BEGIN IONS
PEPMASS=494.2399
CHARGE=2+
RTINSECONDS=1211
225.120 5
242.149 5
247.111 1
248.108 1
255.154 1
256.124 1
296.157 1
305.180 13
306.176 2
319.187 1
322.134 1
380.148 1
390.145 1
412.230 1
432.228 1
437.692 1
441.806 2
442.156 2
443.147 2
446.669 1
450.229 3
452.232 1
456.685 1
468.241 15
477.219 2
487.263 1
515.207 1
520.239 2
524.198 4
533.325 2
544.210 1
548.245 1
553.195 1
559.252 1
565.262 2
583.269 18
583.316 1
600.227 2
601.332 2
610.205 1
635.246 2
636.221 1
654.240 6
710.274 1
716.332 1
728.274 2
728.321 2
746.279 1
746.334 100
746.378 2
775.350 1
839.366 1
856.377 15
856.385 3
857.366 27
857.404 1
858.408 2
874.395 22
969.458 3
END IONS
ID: LQYDYTGK
Match probability: 0.99
Elemental formula: C45H66N10O15
Theoretical neutral mass: 986.4709 Da
Bond coverage: 5 of 7
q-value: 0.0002
Protein: TonB-dependent outer membrane receptor (CCNA_01155, A0A0H3C8S1)
Neutral mass: 986.465 Da
Stretches of unproven order: T6-K8
Fragment ions:
mz,ion
305.18,y3
468.24,y4
583.27,y5
746.33,y6
874.40,y7
437.69,y7++
242.15,b2
520.24,b4
450.23,y4-H2O
565.26,y5-H2O
728.32,y6-H2O
856.39,y7-H2O
857.37,y7-NH3
225.12,b2-NH3
442.16,internal YDY

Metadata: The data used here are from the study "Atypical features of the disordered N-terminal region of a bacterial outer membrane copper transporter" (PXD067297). This one is from Caulobacter vibrioides NA1000. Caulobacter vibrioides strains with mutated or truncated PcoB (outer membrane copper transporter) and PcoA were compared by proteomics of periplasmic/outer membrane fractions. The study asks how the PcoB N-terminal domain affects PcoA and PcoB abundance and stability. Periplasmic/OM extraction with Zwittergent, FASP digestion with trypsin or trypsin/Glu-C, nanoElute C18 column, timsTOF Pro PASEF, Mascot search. Conditions of this sample: strain: NA1000; medium: PYE. Digest: trypsin. Instrument of acquisition: timsTOF Pro.